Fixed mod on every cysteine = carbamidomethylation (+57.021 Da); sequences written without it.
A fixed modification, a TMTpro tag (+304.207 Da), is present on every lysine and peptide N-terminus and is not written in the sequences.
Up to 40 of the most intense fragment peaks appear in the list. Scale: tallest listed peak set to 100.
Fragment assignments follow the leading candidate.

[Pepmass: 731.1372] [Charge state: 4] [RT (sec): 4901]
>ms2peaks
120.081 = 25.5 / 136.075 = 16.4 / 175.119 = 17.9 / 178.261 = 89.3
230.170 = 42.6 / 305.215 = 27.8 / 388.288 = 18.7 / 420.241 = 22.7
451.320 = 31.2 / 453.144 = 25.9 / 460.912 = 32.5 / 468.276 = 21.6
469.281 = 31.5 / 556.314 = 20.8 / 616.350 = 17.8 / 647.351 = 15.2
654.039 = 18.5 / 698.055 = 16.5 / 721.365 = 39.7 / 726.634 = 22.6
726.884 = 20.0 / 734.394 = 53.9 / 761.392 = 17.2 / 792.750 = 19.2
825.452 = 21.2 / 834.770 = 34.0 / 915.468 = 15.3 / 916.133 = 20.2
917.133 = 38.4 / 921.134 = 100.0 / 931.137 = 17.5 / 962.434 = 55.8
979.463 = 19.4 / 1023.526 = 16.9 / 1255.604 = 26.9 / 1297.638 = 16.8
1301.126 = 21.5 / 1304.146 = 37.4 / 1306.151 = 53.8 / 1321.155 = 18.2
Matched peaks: 175.12 (y1+); 647.35 (y6+); 761.39 (y7+); 979.46 (y8+); 1255.60 (y10+); 734.39 (y15+++); 834.77 (y18+++); 420.24 (b1+); 721.37 (b4+); 556.31 (b9+++); 792.75 (b14+++); 962.43 (y8-NH3+); 825.45 (b9-NH3++); 726.63 (prec-H2O++++); 726.88 (prec-NH3++++); 136.08 (Imm-Y); 305.22 (tag ion)
Leading candidate: DVSDEKLRDYIW[+31.9898]NTLNSGR
Probability correct: 40%
Runners-up: another sequence or form, probability 60%

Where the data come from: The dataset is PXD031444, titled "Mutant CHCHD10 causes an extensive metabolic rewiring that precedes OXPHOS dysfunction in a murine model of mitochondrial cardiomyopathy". The sample material stems from Mus musculus. Conditions of this sample: material: heart. Enzyme: trypsin. The spectra come from Orbitrap Fusion Lumos, and fragmentation was by HCD.